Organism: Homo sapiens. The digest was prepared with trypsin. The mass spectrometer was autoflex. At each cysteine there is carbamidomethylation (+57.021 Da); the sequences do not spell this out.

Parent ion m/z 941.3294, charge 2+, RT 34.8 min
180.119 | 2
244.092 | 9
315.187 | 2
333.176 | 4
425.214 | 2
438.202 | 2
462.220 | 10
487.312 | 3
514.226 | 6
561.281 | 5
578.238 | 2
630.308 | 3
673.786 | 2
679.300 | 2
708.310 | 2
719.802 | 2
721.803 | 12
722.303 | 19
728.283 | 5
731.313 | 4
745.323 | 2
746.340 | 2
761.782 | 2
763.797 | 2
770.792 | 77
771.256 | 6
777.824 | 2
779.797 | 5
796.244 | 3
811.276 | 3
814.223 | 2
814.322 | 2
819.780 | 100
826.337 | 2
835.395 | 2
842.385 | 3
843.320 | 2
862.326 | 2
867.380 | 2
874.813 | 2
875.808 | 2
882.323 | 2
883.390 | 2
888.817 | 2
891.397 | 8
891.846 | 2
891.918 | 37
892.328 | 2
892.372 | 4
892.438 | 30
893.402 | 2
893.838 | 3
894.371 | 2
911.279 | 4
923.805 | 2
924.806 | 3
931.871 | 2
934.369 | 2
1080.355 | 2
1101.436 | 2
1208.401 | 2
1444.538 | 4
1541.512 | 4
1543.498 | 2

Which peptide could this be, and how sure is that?
DQPPFGDS[Phospho]DDS[Phospho]VEADK
Certainty: very high, 99%

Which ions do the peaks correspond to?
333.176 is y3 | 462.220 is y4 | 561.281 is y5 | 728.283 is y6 | 843.320 is y7 | 1541.512 is y13 | 771.256 is y13^2+ | 819.780 is y14^2+ | 244.092 is b2 | 438.202 is b4 | 630.308 is y6-H3PO4 | 745.323 is y7-H3PO4 | 770.792 is y14-H3PO4^2+ | 811.276 is y14-NH3^2+ | 874.813 is y15-H2O^2+ | 826.337 is b8-H3PO4 | 892.328 is prec-H3PO4^2+ | 514.226 is int. PPFGD

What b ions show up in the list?
b2 and b4.

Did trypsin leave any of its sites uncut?
None.